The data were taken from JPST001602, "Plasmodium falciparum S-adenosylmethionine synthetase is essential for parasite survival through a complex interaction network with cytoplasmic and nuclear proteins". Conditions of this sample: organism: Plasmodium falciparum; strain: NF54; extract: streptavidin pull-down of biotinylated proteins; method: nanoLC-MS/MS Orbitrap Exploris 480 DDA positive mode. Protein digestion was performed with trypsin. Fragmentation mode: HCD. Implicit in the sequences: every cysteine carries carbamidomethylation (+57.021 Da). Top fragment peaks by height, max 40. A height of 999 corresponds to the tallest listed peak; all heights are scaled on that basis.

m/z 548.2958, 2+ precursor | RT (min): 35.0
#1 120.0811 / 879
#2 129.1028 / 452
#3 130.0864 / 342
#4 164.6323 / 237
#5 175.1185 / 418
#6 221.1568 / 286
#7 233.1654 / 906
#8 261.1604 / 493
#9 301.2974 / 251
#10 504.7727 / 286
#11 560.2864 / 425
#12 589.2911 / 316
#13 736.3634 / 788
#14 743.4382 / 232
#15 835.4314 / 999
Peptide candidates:
1. FIVFEGLDR: confident
Mods: none
Calculated monoisotopic mass: 1094.5760 Da
Explained intensity: 66%
Bond coverage: 4 of 8
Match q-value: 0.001
Assigned peaks: 120.0811 imm(F), 175.1185 y1, 233.1654 a2, 261.1604 b2, 589.2911 y5, 736.3634 y6, 835.4314 y7